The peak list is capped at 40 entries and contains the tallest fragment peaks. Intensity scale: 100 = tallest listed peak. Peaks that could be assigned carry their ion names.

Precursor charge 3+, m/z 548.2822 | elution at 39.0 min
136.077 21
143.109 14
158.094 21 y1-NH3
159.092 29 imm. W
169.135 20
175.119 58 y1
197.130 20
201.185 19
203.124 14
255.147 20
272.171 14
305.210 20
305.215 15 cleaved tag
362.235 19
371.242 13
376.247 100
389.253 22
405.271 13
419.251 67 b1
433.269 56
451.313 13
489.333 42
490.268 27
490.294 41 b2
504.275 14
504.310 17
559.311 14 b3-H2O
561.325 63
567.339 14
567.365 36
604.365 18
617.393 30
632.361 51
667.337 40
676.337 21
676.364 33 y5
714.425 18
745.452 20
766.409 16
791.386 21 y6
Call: (itraq8)-NASQFDWALMR - 80%
Observed mass: 1641.825 Da

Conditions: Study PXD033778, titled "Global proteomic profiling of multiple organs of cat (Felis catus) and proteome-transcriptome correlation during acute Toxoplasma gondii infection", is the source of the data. The sample comes from Felis catus. Sample details: time: 7 days post-infection. The peptides come from proteins digested with trypsin. These spectra were measured on TripleTOF 5600.